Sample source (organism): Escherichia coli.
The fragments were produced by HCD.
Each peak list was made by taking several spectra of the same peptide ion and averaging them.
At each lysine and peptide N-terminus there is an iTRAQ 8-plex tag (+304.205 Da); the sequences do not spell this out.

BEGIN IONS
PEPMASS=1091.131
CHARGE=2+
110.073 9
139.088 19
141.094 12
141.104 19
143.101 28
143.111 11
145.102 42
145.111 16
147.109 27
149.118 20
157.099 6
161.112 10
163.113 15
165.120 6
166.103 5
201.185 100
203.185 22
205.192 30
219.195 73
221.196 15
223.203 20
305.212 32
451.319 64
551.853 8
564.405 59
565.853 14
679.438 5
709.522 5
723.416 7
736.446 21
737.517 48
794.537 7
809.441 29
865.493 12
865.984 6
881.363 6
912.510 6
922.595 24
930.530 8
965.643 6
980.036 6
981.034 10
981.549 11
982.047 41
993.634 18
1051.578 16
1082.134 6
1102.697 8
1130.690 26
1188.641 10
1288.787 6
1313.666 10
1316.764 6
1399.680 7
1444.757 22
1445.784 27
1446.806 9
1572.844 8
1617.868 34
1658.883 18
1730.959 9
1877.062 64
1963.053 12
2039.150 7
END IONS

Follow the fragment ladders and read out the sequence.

Precursor m/z 1091.131, charge 2+, neutral mass 2180.247 Da.

The y ions, taken from the C-terminus, build up from water plus a proton (19.018):
y1 451.319: +432.301 = K(+304.21)
y2 564.405: +113.086 = L/I
y3 679.438: +115.033 = D
y4 736.446: +57.008 = G
y5 865.493: +129.047 = E
y6 1051.578: +186.085 = W
y7 1188.641: +137.063 = H
y ion 1444.757: +256.116 = possibly Q + Q
Interval from the last y ion to the full peptide (MH+): 736.50 = K(+304.21) with the terminal +304.21

Reading the b ions from the N-terminus, with a proton (1.007) as the start:
b1 737.517: +736.510 = K(+304.21) with the terminal +304.21
b2 794.537: +57.020 = G
b3 922.595: +128.058 = Q
b4 993.634: +71.039 = A
b5 1130.690: +137.056 = H
b6 1316.764: +186.074 = W
b ion 1617.868: +301.104 = maybe D + W; order not shown
b ion 1730.959: +113.091 = L/I
Subtract the last b ion from the whole peptide (MH+, less water): 432.29 = K(+304.21)

For the matched peptide, KGQAHWEGDIK, the calculated mass is 2180.247 Da. The steps do not tell L from I, so the letters chosen there are not shown by the ladders.

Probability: 0.99
Matched peaks: y1 at 451.319; y2 at 564.405; b1 at 737.517; b9 at 1617.868; whole tag at 305.212; b9^2 at 809.441; y10 M+1 at 1445.784; b5 at 1130.690; b3 at 922.595; y10 at 1444.757; y4 at 736.446; b4 at 993.634; y6 at 1051.578; b5^2 at 565.853; y5 at 865.493; y7 at 1188.641; y10 M+2 at 1446.806; immonium H at 110.073; b10 at 1730.959; a5 at 1102.697; b7^2 at 723.416; b2 at 794.537; b6 at 1316.764; a6 at 1288.787; a4 at 965.643; precursor-H2O^2 at 1082.134; b10^2 at 865.984; a1 at 709.522; y3 at 679.438